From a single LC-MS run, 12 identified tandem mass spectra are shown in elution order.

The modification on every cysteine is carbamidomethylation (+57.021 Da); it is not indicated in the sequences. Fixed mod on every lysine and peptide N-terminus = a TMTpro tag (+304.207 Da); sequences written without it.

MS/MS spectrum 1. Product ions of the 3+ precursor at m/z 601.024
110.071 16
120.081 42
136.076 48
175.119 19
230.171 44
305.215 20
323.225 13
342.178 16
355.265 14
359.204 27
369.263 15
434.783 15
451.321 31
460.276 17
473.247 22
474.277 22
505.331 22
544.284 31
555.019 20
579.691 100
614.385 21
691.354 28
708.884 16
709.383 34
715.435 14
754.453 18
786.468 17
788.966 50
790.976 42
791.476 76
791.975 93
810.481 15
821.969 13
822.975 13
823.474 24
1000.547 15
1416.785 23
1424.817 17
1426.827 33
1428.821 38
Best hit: KMM(ox)ATYK, fairly confident, 85%; something unlisted, doubtful, 15%
Matched peaks:
m/z 451.321: y1
m/z 614.385: y2
m/z 715.435: y3
m/z 786.468: y4
m/z 369.263: b1²⁺
m/z 434.783: b2²⁺
m/z 1000.547: y6-CH4SO
m/z 579.691: p-CH4SO³⁺
m/z 136.076: immonium Y
m/z 305.215: tag ion

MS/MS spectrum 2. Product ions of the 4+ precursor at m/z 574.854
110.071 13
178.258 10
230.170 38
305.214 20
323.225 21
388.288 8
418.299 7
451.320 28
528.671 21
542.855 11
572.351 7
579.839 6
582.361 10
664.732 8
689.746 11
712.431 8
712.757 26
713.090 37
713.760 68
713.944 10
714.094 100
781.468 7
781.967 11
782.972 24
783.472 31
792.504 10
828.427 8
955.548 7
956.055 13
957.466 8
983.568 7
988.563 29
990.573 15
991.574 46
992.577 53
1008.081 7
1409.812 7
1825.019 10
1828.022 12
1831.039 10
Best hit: AKKVEDMMK, fairly confident, 90%
Matched peaks:
m/z 451.320: y1
m/z 582.361: y2
m/z 828.427: y4
m/z 957.466: y5
m/z 792.504: b6²⁺
m/z 528.671: b6³⁺
m/z 572.351: b7³⁺
m/z 305.214: tag ion

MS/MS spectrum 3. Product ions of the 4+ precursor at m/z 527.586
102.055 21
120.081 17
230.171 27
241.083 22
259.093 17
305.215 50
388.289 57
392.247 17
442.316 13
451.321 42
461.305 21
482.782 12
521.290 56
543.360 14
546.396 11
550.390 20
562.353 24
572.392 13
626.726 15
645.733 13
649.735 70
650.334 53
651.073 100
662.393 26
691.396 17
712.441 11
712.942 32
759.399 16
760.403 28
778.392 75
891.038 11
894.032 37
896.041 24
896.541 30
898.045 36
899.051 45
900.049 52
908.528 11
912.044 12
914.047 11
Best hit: RVFQEFIKK, fairly confident, 90%
Matched peaks:
m/z 451.321: y1
m/z 442.316: y2²⁺
m/z 572.392: y4²⁺
m/z 482.782: b5²⁺
m/z 543.360: b2-NH3
m/z 102.055: immonium E
m/z 120.081: immonium F
m/z 305.215: tag ion

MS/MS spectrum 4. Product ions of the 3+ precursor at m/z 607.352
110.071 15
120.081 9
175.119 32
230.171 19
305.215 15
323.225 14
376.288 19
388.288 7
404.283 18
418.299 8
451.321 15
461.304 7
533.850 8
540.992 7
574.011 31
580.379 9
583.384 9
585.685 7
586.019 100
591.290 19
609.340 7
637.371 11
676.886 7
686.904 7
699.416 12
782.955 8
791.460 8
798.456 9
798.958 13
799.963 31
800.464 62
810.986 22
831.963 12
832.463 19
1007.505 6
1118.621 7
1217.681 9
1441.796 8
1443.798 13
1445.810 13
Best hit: VM(ox)FKVPGFDR, fairly confident, 90%
Matched peaks:
m/z 175.119: y1
m/z 591.290: y5
m/z 404.283: b1
m/z 376.288: a1
m/z 586.019: p-CH4SO³⁺
m/z 120.081: immonium F
m/z 305.215: tag ion

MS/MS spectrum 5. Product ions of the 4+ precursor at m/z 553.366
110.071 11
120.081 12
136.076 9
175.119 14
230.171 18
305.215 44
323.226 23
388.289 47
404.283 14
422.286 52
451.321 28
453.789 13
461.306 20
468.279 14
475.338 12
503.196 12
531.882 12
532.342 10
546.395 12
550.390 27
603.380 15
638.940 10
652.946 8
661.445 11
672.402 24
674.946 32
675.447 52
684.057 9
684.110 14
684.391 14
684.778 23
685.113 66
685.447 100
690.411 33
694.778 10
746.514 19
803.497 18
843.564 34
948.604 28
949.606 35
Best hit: KLVILEGELKR, fairly confident, 90%
Matched peaks:
m/z 175.119: y1
m/z 453.789: y5²⁺
m/z 475.338: b3²⁺
m/z 531.882: b4²⁺
m/z 652.946: b6²⁺
m/z 305.215: tag ion

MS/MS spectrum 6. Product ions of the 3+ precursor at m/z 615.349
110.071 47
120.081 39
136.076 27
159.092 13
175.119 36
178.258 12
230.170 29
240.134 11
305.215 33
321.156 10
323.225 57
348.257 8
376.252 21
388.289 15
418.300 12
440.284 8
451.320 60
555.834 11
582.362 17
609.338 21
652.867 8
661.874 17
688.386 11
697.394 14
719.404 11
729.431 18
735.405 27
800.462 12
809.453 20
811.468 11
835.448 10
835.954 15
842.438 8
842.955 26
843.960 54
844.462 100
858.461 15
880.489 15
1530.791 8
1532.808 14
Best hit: RLENFASLSALYR, confident, 98%
Matched peaks:
m/z 175.119: y1
m/z 609.338: y5
m/z 809.453: y7
m/z 880.489: y8
m/z 661.874: b9²⁺
m/z 697.394: b10²⁺
m/z 321.156: y2-NH3
m/z 800.462: b4-NH3
m/z 652.867: b9-H2O²⁺
m/z 688.386: b10-H2O²⁺
m/z 120.081: immonium F
m/z 136.076: immonium Y
m/z 305.215: tag ion

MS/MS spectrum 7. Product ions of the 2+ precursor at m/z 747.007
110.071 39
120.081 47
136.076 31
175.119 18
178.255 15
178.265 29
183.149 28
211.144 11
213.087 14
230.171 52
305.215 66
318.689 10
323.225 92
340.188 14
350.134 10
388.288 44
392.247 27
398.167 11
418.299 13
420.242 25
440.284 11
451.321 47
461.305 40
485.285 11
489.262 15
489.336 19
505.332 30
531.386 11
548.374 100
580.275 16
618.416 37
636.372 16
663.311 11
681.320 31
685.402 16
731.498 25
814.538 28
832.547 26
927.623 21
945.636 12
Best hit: SIILTIPK, fairly confident, 90%
Matched peaks:
m/z 451.321: y1
m/z 548.374: y2
m/z 392.247: b1
m/z 505.332: b2
m/z 618.416: b3
m/z 731.498: b4
m/z 832.547: b5
m/z 945.636: b6
m/z 814.538: b5-H2O
m/z 927.623: b6-H2O
m/z 305.215: tag ion

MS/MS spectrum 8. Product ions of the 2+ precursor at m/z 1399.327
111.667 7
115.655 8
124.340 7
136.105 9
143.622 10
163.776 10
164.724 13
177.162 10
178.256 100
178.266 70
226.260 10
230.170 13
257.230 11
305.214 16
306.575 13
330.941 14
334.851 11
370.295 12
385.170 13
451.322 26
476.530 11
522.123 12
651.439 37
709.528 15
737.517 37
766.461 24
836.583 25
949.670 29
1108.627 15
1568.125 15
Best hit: KVITAFNDGLNHLDSLK, fairly confident, 90%
Matched peaks:
m/z 451.322: y1
m/z 651.439: y3
m/z 766.461: y4
m/z 737.517: b1
m/z 836.583: b2
m/z 949.670: b3
m/z 1108.627: b15-H2O²⁺
m/z 709.528: a1
m/z 305.214: tag ion

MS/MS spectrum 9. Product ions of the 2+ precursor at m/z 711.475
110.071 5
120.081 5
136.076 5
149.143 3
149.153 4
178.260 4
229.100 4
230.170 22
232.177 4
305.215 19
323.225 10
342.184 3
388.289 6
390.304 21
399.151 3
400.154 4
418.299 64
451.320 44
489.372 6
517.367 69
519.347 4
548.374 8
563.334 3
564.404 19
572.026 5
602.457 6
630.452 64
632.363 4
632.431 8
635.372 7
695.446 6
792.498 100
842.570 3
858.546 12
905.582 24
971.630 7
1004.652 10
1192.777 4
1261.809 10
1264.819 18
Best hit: LVLPMIK, confident, 99%
Matched peaks:
m/z 451.320: y1
m/z 564.404: y2
m/z 695.446: y3
m/z 792.498: y4
m/z 905.582: y5
m/z 1004.652: y6
m/z 418.299: b1
m/z 517.367: b2
m/z 630.452: b3
m/z 858.546: b5
m/z 971.630: b6
m/z 390.304: a1
m/z 489.372: a2
m/z 602.457: a3
m/z 229.100: internal PM
m/z 342.184: internal LPM
m/z 305.215: tag ion

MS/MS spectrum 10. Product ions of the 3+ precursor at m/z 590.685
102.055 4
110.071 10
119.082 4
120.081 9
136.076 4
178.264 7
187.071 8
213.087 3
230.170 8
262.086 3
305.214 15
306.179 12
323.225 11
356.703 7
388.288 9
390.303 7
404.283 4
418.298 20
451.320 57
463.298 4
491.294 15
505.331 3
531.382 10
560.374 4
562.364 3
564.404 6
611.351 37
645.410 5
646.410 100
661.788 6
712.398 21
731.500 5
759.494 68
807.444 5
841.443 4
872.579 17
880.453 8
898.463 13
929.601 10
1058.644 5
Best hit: ILDILGETCK, confident, 99%
Matched peaks:
m/z 451.320: y1
m/z 611.351: y2
m/z 306.179: y2²⁺
m/z 712.398: y3
m/z 356.703: y3²⁺
m/z 841.443: y4
m/z 898.463: y5
m/z 418.298: b1
m/z 531.382: b2
m/z 646.410: b3
m/z 759.494: b4
m/z 872.579: b5
m/z 929.601: b6
m/z 1058.644: b7
m/z 880.453: y5-H2O
m/z 390.303: a1
m/z 731.500: a4
m/z 187.071: internal GE
m/z 262.086: internal TC
m/z 102.055: immonium E
m/z 305.214: tag ion

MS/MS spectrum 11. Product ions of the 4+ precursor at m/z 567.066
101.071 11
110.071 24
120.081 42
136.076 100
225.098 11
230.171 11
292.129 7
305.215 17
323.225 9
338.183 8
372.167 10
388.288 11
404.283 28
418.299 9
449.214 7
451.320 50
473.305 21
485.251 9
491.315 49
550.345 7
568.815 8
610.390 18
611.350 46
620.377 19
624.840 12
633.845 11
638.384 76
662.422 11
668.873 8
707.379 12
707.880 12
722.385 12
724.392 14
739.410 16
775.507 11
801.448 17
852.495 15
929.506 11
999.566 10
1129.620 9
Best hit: VSFYQLSHFLQCK, confident, 99%
Matched peaks:
m/z 451.320: y1
m/z 611.350: y2
m/z 739.410: y3
m/z 852.495: y4
m/z 999.566: y5
m/z 568.815: y6²⁺
m/z 668.873: y8²⁺
m/z 404.283: b1
m/z 491.315: b2
m/z 638.384: b3
m/z 801.448: b4
m/z 929.506: b5
m/z 1129.620: b7
m/z 633.845: b8²⁺
m/z 707.379: b9²⁺
m/z 722.385: y3-NH3
m/z 724.392: y9-NH3²⁺
m/z 473.305: b2-H2O
m/z 620.377: b3-H2O
m/z 624.840: b8-H2O²⁺
m/z 610.390: a3
m/z 225.098: internal SH
m/z 292.129: internal YQ
m/z 338.183: internal LSH
m/z 372.167: internal SHF
m/z 485.251: internal LSHF
m/z 101.071: immonium Q
m/z 110.071: immonium H
m/z 120.081: immonium F
m/z 136.076: immonium Y
m/z 305.215: tag ion
m/z 707.880: b9²⁺ isotope

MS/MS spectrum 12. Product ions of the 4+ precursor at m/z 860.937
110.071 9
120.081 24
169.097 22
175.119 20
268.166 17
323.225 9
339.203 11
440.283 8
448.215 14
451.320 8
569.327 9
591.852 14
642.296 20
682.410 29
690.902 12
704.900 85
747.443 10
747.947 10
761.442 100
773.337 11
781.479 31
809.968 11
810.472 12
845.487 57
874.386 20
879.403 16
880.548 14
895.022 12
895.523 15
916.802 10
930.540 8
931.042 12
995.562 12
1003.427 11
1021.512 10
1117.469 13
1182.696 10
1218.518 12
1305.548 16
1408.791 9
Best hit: FRLNFLSPELPAVAEFSTNETMGHSADR, confident, 99%
Matched peaks:
m/z 175.119: y1
m/z 448.215: y4
m/z 642.296: y6
m/z 773.337: y7
m/z 874.386: y8
m/z 1003.427: y9
m/z 1117.469: y10
m/z 1218.518: y11
m/z 1305.548: y12
m/z 1182.696: b7
m/z 591.852: b7²⁺
m/z 1408.791: b9
m/z 704.900: b9²⁺
m/z 761.442: b10²⁺
m/z 809.968: b11²⁺
m/z 845.487: b12²⁺
m/z 895.022: b13²⁺
m/z 930.540: b14²⁺
m/z 169.097: internal PA
m/z 268.166: internal PAV
m/z 339.203: internal PAVA
m/z 110.071: immonium H
m/z 120.081: immonium F
m/z 810.472: b11²⁺ isotope
m/z 895.523: b13²⁺ isotope
m/z 931.042: b14²⁺ isotope

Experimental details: The sample was obtained from Mus musculus. Recorded for this sample: material: heart. enzyme=trypsin. Instrument = Orbitrap Fusion Lumos; fragmentation = HCD.